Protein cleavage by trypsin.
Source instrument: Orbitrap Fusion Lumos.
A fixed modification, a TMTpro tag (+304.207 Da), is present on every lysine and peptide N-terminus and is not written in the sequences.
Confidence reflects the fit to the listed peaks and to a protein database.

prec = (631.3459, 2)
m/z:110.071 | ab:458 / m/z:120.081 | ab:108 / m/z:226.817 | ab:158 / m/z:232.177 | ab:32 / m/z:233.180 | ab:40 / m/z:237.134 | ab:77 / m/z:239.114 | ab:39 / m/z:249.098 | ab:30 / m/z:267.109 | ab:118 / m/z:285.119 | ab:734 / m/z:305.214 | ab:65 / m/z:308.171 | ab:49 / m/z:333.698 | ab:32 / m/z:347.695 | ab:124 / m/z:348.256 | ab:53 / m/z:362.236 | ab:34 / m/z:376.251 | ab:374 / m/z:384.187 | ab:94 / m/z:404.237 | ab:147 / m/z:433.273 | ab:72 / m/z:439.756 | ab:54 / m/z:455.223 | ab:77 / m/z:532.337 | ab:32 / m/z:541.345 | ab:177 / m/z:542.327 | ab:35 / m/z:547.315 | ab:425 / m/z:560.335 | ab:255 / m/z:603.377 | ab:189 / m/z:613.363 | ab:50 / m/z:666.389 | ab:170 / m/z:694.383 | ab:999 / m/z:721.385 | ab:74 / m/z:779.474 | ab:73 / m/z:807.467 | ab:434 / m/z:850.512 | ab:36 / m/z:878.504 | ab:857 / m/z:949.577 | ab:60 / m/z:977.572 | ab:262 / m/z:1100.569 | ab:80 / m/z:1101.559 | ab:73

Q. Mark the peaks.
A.
285.119,y2
384.187,y3
455.223,y4
362.236,b1
433.273,b2
547.315,b3
694.383,b4
807.467,b5
878.504,b6
977.572,b7
267.109,y2-18
666.389,a4
779.474,a5
850.512,a6
949.577,a7
237.134,int(VH)
308.171,int(AVH)
110.071,imm(H)
120.081,imm(F)
305.214,cleaved tag

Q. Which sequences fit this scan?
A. GANFIAVHE
Estimated probability: 99%

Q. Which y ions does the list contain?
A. y2, y3 and y4.

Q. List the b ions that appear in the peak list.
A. b1, b2, b3, b4, b5, b6 and b7.

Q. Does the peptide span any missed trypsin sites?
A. No, none.